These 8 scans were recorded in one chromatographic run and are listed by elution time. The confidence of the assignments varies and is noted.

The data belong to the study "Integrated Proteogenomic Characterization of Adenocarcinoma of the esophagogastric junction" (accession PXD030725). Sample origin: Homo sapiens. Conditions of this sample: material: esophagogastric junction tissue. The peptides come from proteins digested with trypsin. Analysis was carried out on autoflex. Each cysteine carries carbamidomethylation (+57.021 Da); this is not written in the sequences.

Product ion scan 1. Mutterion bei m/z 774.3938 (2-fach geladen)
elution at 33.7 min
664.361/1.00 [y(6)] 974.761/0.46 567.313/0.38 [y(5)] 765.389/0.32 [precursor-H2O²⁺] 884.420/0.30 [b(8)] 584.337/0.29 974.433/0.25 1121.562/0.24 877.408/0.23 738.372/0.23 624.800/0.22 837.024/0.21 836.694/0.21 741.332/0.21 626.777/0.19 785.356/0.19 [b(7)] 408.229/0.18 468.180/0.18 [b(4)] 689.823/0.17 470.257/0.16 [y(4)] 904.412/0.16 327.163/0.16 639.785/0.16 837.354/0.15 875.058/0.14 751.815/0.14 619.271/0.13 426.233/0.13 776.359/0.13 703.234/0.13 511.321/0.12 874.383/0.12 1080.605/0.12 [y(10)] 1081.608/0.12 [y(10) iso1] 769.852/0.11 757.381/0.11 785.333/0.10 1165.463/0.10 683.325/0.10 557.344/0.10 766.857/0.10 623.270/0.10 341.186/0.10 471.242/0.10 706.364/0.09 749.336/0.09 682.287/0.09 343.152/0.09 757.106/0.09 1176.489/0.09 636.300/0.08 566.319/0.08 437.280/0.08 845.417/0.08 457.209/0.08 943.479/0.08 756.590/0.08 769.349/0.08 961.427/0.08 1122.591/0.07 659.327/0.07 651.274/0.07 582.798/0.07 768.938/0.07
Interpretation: HSQN[Deamidated]GFIVPPPPEK
How sure: fair, 75%
Not ruled out: none

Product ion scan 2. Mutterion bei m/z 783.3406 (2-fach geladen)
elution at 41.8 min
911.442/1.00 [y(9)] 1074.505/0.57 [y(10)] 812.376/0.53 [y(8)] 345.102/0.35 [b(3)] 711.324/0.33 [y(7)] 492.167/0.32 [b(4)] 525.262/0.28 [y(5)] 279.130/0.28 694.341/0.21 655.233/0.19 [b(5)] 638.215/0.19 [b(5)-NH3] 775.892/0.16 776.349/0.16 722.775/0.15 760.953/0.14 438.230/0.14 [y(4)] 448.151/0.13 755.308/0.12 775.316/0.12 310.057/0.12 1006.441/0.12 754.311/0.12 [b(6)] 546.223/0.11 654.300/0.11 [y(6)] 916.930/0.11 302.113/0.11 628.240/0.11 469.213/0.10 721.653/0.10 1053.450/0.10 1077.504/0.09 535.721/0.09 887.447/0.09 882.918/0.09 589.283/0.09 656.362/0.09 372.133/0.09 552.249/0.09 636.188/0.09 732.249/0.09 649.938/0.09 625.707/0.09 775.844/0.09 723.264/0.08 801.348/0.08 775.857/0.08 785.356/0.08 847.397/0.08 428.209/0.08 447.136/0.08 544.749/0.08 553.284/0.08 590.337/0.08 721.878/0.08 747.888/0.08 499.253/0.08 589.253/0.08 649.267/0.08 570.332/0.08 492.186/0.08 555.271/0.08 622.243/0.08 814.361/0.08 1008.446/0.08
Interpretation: NN[Deamidated]DFYVTGESYAGK
How sure: tentative, 55%
Not ruled out: N[Deamidated]NDFYVTGESYAGK - tentative, 45%

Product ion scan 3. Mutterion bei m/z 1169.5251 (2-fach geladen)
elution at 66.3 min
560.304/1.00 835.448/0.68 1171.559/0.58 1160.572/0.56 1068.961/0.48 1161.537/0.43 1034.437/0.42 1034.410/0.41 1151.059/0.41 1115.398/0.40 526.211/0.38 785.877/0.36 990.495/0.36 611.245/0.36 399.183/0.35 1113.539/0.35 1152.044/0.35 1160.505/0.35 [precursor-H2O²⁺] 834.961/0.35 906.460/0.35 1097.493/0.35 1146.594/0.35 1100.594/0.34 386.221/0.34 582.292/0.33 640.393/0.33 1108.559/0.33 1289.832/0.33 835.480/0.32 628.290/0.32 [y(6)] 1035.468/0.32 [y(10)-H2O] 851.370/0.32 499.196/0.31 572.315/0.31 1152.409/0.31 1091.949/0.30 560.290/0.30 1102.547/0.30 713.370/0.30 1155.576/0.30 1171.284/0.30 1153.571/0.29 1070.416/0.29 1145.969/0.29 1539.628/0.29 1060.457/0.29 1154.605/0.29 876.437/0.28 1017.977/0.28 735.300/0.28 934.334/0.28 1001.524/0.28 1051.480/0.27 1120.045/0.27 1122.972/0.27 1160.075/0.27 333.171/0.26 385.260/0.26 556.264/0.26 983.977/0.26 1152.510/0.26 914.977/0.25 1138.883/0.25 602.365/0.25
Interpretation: GM[Oxidation]GGGGWGEPAVGRPRGDTGGHAW
How sure: speculative, 30%
Not ruled out: SWHDTCFVCAICQINLEGK - speculative, 20%

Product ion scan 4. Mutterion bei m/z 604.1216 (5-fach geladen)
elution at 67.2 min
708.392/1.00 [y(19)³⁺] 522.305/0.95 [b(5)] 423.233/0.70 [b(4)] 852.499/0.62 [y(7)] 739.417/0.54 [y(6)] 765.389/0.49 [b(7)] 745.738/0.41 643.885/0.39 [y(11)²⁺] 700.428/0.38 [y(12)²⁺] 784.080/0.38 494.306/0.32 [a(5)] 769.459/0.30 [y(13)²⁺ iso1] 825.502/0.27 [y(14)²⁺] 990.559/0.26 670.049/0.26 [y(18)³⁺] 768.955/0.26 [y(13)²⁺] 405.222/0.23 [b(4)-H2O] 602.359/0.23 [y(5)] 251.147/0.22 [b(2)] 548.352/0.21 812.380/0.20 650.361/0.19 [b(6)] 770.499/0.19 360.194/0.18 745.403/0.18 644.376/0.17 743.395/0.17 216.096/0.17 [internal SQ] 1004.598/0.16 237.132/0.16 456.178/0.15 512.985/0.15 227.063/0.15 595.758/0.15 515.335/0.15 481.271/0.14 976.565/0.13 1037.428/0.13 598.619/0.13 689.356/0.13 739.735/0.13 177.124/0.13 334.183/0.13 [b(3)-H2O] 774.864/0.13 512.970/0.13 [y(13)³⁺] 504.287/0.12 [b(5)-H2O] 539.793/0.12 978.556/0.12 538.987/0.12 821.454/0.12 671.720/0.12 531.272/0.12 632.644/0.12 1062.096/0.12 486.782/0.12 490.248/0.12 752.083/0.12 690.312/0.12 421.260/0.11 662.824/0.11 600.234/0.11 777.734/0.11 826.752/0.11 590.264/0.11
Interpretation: HLTAVQDEN[Deamidated]GDSVLHLAIIHLHSQLVR
How sure: good, 85%
Not ruled out: none

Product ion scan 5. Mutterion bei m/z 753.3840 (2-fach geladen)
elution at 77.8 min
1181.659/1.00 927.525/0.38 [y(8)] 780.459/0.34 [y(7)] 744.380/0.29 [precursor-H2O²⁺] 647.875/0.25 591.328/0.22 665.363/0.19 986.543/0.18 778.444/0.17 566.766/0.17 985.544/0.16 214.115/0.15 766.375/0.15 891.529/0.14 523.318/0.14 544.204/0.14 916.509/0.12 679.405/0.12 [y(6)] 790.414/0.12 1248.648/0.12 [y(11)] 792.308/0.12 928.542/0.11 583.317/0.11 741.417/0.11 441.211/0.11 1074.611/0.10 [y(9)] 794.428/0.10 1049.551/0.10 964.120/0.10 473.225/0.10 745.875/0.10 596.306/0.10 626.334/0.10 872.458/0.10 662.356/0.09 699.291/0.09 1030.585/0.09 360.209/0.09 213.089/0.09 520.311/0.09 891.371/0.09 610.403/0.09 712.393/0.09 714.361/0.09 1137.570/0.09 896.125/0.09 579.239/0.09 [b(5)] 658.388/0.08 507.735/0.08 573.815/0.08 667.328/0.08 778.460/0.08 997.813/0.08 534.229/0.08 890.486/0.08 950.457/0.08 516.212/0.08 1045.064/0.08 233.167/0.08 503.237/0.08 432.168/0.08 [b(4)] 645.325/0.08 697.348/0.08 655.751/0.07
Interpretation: QESSFFTLTIVPH
How sure: fair, 75%
Not ruled out: none

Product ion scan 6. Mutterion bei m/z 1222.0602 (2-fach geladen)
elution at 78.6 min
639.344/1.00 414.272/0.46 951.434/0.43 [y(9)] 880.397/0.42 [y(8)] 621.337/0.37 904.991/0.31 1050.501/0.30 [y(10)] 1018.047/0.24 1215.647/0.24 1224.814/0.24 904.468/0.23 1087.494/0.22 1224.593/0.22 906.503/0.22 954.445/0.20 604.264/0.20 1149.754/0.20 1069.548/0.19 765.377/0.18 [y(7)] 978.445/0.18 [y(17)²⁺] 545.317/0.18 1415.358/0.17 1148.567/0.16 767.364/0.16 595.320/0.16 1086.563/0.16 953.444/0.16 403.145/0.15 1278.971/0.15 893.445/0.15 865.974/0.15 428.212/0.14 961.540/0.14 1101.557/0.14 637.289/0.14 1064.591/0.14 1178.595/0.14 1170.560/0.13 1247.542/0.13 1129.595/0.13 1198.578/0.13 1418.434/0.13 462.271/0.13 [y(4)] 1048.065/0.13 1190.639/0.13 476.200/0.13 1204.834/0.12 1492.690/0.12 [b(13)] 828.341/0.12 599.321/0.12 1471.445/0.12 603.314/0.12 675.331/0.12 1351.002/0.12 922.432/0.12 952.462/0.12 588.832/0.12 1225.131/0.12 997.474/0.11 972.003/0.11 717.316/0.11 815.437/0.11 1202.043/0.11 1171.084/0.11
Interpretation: SLASEDPWSCLFVADSESSTVR
How sure: fair, 80%
Not ruled out: none

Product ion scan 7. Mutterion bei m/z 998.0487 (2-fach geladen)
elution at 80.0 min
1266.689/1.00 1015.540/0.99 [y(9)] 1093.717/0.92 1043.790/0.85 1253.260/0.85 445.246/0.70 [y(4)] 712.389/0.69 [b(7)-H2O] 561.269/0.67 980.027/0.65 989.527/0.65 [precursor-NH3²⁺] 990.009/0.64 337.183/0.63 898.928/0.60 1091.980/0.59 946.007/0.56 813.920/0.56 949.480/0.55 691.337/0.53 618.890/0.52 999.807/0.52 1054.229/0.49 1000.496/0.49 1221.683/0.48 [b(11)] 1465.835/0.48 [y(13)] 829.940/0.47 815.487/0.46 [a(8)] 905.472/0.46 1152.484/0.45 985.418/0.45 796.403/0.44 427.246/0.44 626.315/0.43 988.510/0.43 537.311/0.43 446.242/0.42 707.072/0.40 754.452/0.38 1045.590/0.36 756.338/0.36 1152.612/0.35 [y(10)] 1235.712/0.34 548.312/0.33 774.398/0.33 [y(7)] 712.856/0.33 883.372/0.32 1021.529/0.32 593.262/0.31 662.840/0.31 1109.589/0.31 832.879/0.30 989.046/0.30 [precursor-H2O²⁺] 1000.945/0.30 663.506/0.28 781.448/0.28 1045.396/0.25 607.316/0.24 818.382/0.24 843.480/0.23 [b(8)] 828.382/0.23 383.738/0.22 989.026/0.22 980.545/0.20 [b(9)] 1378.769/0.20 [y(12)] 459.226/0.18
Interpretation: LSSLESLLHQLTLDQAAR
How sure: tentative, 50%
Not ruled out: none

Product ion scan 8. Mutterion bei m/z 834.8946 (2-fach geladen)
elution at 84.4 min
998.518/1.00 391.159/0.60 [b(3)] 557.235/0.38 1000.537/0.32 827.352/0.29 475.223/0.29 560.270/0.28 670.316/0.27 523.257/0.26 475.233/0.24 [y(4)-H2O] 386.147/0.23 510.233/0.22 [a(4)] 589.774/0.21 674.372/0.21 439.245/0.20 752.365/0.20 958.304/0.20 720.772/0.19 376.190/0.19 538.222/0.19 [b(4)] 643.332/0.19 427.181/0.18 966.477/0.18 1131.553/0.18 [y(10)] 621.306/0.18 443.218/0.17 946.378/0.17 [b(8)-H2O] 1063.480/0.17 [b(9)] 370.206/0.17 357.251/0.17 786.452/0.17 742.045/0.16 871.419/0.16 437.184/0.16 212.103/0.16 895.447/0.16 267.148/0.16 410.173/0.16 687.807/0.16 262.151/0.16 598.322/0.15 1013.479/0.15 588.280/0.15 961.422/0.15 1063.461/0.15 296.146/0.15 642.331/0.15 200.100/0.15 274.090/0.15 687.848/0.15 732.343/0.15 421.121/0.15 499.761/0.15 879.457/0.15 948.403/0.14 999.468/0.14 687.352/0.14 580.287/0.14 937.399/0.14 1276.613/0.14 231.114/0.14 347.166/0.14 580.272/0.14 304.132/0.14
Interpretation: EFNFPEEAVLQQAF
How sure: speculative, 30%
Not ruled out: none